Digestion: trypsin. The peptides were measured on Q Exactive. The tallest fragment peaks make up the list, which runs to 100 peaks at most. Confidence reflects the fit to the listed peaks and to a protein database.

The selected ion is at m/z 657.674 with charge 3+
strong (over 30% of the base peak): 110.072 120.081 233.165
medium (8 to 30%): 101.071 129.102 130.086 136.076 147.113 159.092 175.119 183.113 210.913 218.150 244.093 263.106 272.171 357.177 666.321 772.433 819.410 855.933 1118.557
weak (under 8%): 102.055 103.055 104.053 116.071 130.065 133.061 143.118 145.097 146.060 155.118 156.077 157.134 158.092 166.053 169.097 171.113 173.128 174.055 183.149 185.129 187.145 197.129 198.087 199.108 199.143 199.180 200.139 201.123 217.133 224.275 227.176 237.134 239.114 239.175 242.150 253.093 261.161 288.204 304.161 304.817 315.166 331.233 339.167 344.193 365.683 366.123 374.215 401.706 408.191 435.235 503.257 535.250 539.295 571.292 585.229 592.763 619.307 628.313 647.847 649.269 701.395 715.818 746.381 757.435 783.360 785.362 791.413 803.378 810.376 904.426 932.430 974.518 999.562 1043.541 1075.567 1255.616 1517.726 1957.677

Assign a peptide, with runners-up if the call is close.
1. FLDQLVHTLTHYEAQR, 99%

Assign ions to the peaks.
imm. Q (101.07) | imm. E (102.06) | imm. H (110.07) | imm. F (120.08) | imm. Y (136.08) | y1-NH3 (158.09) | y1 (175.12) | a2 (233.17) | b2 (261.16) | LDQ internal (357.18) | y3 (374.22) | y4 (503.26) | y10-H2O++ (619.31) | y10++ (628.31) | y5 (666.32) | y6-H2O (785.36) | y6 (803.38) | y14++ (855.93) | y7 (904.43) | y9 (1118.56) | y10 (1255.62)

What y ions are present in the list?
y1, y3, y4, y5, y6, y7, y9, y10 and y14.

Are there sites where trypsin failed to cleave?
No.

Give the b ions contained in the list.
b2.